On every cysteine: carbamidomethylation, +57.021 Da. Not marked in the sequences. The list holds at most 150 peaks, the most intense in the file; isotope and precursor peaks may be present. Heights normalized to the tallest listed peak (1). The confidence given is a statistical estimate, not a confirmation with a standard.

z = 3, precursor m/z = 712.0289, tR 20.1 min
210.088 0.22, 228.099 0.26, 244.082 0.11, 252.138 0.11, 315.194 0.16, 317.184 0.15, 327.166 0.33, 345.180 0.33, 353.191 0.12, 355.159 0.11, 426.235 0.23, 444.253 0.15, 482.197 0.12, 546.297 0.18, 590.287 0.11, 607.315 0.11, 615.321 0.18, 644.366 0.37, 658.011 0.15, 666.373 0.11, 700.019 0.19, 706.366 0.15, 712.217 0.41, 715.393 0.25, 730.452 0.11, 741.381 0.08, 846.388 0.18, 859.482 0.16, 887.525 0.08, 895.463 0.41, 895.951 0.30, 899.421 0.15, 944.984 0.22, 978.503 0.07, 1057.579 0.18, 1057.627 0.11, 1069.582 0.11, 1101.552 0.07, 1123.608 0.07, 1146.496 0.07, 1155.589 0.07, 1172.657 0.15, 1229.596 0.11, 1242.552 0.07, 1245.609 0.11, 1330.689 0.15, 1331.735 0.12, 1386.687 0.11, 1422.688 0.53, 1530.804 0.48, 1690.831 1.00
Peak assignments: b3-H2O 228.099; a4 317.184; b4-H2O 327.166; b4 345.180; b5-H2O 426.235; b5 444.253; y12 2+ 615.321; y6 644.366; precursor-NH3 3+ 706.366; y14 2+ 715.393; y7-H2O 741.381; y17 2+ 895.463; y18 2+ 944.984; y10 1057.579; y11-NH3 1155.589; b13-H2O 1229.596; y13 1330.689; y15 1530.804; y16 1690.831
Possible identities:
* GSTVVCTVTGN[Deamidated]GLKDPDTALK | very likely
PTMs: deamidation on N11
Formula: C89H152N24O34S
Intensity explained: 52%
Neutral mass: 2133.065 Da

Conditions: Experimental condition: organism: Mycobacterium bovis BCG; medium: Sauton medium; extract: SDS-PAGE gel band, in-gel trypsin digest. Protease: trypsin. The peptides were measured on TripleTOF 5600.